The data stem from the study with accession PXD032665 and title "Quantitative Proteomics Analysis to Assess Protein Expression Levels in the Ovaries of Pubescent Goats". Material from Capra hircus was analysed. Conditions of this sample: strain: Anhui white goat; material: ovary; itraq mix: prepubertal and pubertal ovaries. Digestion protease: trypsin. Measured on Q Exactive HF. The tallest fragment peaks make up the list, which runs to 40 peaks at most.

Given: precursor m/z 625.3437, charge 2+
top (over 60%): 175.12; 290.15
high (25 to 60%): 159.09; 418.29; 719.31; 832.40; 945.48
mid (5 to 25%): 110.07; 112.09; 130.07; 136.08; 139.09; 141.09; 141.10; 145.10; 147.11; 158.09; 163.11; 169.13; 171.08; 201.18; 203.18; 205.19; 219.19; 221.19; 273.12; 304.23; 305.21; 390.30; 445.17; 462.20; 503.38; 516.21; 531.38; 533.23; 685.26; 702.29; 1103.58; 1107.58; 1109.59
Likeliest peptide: [+304.2054]-LLWAGDDR
Confidence: 0.99
Modifications: an iTRAQ 8-plex tag on the N-terminus
Calculated monoisotopic mass: 1248.6769 Da
Error: -3.3 ppm
Measured neutral mass: 1248.673 Da
Order not shown by the fragments: G5-D6
Fragment annotation:
112.09: immonium R-NH3
158.09: y1-NH3
159.09: immonium W
175.12: y1
273.12: y2-NH3
290.15: y2
390.30: a1
418.29: b1
445.17: y4-NH3
462.20: y4
503.38: a2
516.21: y5-NH3
531.38: b2
533.23: y5
702.29: y6-NH3
719.31: y6
832.40: y7